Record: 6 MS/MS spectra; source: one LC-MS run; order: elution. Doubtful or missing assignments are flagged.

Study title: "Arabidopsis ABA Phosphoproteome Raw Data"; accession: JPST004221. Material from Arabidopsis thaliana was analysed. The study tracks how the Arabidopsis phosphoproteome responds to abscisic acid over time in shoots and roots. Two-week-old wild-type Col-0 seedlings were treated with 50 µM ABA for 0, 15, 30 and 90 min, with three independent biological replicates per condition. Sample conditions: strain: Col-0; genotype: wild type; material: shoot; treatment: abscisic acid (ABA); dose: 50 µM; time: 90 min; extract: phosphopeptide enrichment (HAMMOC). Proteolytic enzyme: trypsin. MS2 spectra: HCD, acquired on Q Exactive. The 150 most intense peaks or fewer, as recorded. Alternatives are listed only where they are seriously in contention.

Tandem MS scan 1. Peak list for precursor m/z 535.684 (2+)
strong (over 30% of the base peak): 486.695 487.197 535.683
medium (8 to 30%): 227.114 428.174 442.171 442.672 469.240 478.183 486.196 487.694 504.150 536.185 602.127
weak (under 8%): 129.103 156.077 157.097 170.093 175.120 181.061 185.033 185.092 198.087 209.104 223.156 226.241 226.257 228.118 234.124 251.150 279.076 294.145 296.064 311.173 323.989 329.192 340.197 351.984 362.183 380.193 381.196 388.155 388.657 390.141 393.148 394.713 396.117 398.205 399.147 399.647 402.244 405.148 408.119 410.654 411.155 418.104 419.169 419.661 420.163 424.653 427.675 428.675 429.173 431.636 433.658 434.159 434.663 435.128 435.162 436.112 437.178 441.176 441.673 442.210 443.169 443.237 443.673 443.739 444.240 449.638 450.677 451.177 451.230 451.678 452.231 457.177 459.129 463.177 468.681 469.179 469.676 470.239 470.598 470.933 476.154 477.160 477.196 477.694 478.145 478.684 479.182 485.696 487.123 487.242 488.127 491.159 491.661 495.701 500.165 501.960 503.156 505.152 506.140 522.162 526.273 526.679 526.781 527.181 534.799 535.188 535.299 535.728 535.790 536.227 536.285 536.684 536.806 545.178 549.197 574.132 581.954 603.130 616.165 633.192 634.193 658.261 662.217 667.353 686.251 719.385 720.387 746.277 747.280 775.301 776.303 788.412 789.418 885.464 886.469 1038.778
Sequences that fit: unidentified

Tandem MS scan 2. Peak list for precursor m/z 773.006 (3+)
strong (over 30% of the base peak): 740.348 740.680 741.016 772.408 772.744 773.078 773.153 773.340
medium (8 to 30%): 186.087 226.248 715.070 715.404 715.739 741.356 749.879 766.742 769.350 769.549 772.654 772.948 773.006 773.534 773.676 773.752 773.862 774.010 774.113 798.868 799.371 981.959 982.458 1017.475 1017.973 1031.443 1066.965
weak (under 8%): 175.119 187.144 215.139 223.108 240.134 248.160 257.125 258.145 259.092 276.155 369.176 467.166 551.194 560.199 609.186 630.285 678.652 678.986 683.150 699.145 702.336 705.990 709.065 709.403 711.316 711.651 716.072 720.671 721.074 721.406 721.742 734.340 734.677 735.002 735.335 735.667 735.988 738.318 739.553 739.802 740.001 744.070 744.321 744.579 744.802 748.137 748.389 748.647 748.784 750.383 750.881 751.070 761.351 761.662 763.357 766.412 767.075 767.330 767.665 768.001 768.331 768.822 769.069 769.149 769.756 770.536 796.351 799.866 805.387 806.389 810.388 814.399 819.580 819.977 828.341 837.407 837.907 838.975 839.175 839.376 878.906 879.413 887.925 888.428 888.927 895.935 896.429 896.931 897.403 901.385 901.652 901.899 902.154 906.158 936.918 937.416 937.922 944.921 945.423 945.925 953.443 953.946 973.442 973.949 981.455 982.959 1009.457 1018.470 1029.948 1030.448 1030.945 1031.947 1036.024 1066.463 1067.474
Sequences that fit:
- NAAGDYEPGEVSRDRPS[Phospho]FNR (75%)
- NAAGDYEPGEVS[Phospho]RDRPSFNR (15%)
The doubt is over which residue is modified.
Identified fragments under the best match: 740.680 = precursor-H3PO4^3 iso1, 740.348 = precursor-H3PO4^3, 741.016 = precursor-H3PO4^3 iso2, 773.006 = precursor^3, 186.087 = b2, 741.356 = precursor-H3PO4^3 iso3, 1031.443 = y17^2 iso1, 798.868 = y13^2, 799.371 = y13^2 iso1, 982.458 = y17-H3PO4^2 iso1, 749.879 = y13-H3PO4^2, 981.959 = y17-H3PO4^2, 1017.475 = y18-H3PO4^2, 1066.965 = y18^2 iso1, 1017.973 = y18-H3PO4^2 iso1, 1030.945 = y17^2, 750.383 = y13-H3PO4^2 iso1, 1066.463 = y18^2, 1031.947 = y17^2 iso2, 1018.470 = y18-H3PO4^2 iso2, 767.665 = precursor-NH3^3 iso1, 982.959 = y17-H3PO4^2 iso2, 767.330 = precursor-NH3^3, 1067.474 = y18^2 iso2, 945.423 = y15^2 iso1, 896.429 = y15-H3PO4^2 iso1, 257.125 = b3, 711.651 = y18^3 iso1, 895.935 = y15-H3PO4^2, 711.316 = y18^3, 799.866 = y13^2 iso2, 944.921 = y15^2, 768.001 = precursor-NH3^3 iso2, 953.946 = y16-H3PO4^2 iso1, 814.399 = y14-H3PO4^2, 750.881 = y13-H3PO4^2 iso2, 896.931 = y15-H3PO4^2 iso2, 953.443 = y16-H3PO4^2, 945.925 = y15^2 iso2, 768.331 = precursor-NH3^3 iso3, 175.119 = y1

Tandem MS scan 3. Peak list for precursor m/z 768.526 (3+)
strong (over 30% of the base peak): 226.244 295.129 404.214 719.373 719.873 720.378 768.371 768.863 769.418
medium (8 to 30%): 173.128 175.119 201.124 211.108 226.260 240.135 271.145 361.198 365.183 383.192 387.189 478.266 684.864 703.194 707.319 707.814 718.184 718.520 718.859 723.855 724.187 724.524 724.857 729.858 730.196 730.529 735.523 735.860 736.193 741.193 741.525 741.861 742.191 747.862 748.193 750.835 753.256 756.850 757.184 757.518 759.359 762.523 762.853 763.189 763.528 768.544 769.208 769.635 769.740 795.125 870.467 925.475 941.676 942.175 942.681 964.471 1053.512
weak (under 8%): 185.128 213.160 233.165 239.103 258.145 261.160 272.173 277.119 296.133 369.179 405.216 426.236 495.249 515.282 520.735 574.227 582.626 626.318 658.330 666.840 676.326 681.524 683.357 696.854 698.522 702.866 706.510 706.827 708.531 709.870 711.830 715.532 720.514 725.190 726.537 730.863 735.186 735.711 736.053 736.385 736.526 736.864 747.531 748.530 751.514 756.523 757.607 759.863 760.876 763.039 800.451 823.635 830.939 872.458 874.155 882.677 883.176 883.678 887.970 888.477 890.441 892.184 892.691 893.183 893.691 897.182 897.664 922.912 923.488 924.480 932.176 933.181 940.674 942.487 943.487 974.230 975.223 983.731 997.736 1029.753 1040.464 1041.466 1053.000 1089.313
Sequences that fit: no reliable match

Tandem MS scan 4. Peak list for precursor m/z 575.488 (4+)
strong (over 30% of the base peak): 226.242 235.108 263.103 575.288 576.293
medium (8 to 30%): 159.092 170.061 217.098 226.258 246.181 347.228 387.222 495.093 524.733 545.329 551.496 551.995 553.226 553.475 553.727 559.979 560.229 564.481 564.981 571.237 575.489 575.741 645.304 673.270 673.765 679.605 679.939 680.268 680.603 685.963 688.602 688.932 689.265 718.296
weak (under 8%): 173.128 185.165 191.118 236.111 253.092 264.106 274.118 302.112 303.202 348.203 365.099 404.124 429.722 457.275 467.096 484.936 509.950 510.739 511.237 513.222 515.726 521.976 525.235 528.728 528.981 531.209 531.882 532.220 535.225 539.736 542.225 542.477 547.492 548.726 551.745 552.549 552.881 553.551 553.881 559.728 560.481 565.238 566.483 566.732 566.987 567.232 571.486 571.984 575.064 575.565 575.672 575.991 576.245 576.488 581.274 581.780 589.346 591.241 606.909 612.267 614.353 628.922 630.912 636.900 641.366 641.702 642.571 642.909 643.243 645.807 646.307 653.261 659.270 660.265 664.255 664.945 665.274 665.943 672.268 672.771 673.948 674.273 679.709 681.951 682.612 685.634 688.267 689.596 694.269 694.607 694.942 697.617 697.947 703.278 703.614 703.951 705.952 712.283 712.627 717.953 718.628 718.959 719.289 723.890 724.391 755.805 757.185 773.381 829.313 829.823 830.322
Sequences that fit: not identified

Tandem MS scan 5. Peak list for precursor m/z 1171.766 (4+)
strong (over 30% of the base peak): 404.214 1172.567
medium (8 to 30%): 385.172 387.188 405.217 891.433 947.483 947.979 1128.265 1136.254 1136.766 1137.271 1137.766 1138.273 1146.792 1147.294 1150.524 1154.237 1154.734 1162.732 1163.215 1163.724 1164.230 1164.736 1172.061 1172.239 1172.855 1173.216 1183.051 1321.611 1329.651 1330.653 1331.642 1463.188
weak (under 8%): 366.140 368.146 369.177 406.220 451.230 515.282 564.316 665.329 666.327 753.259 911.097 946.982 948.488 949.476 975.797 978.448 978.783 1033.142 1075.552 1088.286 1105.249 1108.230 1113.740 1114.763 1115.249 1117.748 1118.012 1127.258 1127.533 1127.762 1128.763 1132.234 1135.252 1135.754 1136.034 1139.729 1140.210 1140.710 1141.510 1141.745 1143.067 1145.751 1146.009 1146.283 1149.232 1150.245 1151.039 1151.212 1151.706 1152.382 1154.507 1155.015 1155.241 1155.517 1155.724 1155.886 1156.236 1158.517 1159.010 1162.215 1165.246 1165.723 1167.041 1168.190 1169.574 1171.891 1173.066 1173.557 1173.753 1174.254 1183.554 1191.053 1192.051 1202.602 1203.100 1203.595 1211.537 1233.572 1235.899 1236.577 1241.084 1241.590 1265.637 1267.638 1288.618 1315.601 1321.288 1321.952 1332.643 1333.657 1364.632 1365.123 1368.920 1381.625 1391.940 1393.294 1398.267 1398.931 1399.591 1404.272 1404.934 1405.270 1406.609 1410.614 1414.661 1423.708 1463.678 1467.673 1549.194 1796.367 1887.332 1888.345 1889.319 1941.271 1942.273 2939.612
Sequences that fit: unidentified

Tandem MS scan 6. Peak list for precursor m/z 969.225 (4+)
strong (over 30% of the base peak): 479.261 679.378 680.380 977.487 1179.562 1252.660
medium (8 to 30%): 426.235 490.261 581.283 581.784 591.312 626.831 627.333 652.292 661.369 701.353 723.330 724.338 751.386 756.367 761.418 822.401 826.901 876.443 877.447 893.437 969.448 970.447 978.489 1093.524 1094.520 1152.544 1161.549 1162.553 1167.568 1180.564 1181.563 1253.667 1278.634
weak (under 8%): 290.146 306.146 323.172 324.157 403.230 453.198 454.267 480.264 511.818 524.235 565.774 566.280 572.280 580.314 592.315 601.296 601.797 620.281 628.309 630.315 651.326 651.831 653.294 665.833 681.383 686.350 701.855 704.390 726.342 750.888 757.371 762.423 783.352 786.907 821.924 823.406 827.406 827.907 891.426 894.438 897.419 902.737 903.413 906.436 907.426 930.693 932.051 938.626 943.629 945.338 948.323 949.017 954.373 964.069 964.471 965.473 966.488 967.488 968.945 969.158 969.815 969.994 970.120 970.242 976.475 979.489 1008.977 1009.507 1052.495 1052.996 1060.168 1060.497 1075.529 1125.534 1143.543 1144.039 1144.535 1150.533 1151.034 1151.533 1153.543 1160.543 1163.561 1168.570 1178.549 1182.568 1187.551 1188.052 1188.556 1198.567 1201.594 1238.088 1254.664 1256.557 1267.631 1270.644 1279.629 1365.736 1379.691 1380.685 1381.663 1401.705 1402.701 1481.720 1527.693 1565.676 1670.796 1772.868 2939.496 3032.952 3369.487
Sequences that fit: no peptide assigned